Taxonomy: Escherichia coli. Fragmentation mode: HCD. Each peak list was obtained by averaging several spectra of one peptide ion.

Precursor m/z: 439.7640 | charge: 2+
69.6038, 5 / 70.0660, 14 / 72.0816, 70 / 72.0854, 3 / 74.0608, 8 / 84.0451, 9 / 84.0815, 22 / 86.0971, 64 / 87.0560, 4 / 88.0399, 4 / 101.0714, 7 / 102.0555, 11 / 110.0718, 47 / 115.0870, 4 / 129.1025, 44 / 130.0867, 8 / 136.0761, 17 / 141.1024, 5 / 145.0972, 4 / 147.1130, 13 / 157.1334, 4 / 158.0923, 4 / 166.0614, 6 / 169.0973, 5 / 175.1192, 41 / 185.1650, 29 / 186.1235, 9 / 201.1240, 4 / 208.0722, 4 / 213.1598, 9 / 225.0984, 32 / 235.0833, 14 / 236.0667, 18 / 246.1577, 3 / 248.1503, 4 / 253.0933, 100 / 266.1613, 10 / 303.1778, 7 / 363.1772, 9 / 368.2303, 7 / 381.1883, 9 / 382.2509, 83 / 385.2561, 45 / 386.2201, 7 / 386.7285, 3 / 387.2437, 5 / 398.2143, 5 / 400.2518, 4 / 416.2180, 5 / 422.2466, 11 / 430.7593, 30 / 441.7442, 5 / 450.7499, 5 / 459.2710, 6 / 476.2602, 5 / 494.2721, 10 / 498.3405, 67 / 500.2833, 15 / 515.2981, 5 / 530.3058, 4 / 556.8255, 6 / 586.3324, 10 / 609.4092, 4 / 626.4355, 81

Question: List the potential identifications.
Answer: DHKLPIR (prob. 0.85)

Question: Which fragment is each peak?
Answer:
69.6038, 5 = ? / 70.0660, 14 = imm P / 72.0816, 70 = ? / 72.0854, 3 = ? / 74.0608, 8 = ? / 84.0451, 9 = ? / 84.0815, 22 = imm K-NH3 / 86.0971, 64 = imm L/I / 87.0560, 4 = ? / 88.0399, 4 = a1 / 101.0714, 7 = ? / 102.0555, 11 = ? / 110.0718, 47 = imm H / 115.0870, 4 = ? / 129.1025, 44 = ? / 130.0867, 8 = ? / 136.0761, 17 = ? / 141.1024, 5 = ? / 145.0972, 4 = ? / 147.1130, 13 = ? / 157.1334, 4 = ? / 158.0923, 4 = y1-NH3 / 166.0614, 6 = ? / 169.0973, 5 = ? / 175.1192, 41 = y1 / 185.1650, 29 = ? / 186.1235, 9 = ? / 201.1240, 4 = ? / 208.0722, 4 = ? / 213.1598, 9 = ? / 225.0984, 32 = a2 / 235.0833, 14 = b2-H2O / 236.0667, 18 = ? / 246.1577, 3 = ? / 248.1503, 4 = ? / 253.0933, 100 = b2 / 266.1613, 10 = int HK / 303.1778, 7 = ? / 363.1772, 9 = b3-H2O / 368.2303, 7 = y3-NH3 / 381.1883, 9 = b3 / 382.2509, 83 = y6²⁺ / 385.2561, 45 = y3 / 386.2201, 7 = ? / 386.7285, 3 = ? / 387.2437, 5 = ? / 398.2143, 5 = ? / 400.2518, 4 = ? / 416.2180, 5 = ? / 422.2466, 11 = ? / 430.7593, 30 = parent-H2O²⁺ / 441.7442, 5 = ? / 450.7499, 5 = ? / 459.2710, 6 = ? / 476.2602, 5 = b4-H2O / 494.2721, 10 = b4 / 498.3405, 67 = y4 / 500.2833, 15 = ? / 515.2981, 5 = ? / 530.3058, 4 = ? / 556.8255, 6 = ? / 586.3324, 10 = ? / 609.4092, 4 = y5-NH3 / 626.4355, 81 = y5

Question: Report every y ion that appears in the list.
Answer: y1, y3, y4, y5 and y6.

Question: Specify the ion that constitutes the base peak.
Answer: m/z 253.0933 is labelled b2, which refers to the first 2 residues (DH), charge 1+.

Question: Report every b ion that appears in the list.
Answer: b2, b3 and b4.

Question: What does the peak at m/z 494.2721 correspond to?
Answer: That's b4 at m/z 494.2721, in other words the first 4 residues (DHKL), charge 1+.